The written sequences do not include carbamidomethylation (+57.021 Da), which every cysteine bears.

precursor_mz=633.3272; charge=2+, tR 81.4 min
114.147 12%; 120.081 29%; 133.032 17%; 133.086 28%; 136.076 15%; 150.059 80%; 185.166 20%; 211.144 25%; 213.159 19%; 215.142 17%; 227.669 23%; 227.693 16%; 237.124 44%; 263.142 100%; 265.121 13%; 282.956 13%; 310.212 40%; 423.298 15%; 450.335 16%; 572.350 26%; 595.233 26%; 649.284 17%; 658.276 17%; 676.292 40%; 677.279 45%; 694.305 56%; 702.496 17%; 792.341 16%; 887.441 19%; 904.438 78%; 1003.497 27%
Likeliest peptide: TYNTDVPLVLM (99%)
Modified residues: none; Theoretical neutral mass: 1264.6373 Da; Intensity explained: 72%; Backbone bonds with an ion: 6 of 10; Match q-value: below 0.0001; Protein: UTP--glucose-1-phosphate uridylyltransferase (UGP2, Q16851); Species: Homo sapiens; Observed mass: 1264.640 Da; Peptide ends: one end was not made by the enzyme
Marked peaks: 263.142 y2 | 150.059 y1 | 904.438 b8 | 694.305 b6 | 677.279 b6-NH3 | 237.124 a2 | 310.212 VPL internal | 676.292 b6-H2O | 1003.497 b9 | 572.350 y5 | 595.233 b5 | 211.144 PL internal | 185.166 LV-CO internal | 213.159 LV internal | 136.076 Imm-Y | 423.298 PLVL internal | 265.121 b2

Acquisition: This sample is of Homo sapiens origin. The sample: material: colon biopsy tissue; clinical group: severe ulcerative colitis; treatment: none (no infliximab history). Enzymatic digestion was performed using trypsin. MS2 spectra: HCD, acquired on Orbitrap Exploris 480.